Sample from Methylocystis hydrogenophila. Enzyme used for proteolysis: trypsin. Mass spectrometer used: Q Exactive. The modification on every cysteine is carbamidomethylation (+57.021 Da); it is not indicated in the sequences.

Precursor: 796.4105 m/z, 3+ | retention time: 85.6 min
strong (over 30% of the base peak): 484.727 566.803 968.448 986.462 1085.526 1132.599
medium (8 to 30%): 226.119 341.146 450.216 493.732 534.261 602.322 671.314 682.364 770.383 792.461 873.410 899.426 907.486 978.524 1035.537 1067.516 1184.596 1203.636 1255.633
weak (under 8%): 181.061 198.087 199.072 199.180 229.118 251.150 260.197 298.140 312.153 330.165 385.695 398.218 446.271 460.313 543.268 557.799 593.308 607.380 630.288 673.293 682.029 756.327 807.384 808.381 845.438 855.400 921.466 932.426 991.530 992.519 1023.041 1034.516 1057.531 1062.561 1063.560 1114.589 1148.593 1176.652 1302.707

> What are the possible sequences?
#1 HLFSGEVESVVAPGADGQFTVLK, 0.99

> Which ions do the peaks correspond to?
1132.599,y11
566.803,y11 2+
968.448,b9-H2O
484.727,b9-H2O 2+
986.462,b9
1085.526,b10
671.314,b6
770.383,b7
534.261,b10-H2O 2+
1067.516,b10-H2O
907.486,y8
792.461,y7
1203.636,y12
1255.633,b12
899.426,b8
1184.596,b11
493.732,b9 2+
341.146,int(PGAD)
978.524,y9
602.322,y12 2+
450.216,b8 2+
226.119,int(APG)
1114.589,y11-H2O
385.695,b7 2+
1302.707,y13
229.118,int(EV)
1057.531,a10
251.150,b2
260.197,y2
607.380,y5
543.268,b10 2+
460.313,y4
398.218,b3
557.799,y11-H2O 2+

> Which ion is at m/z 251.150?
At m/z 251.150: b2, corresponding to the first 2 residues (HL), charge 1+.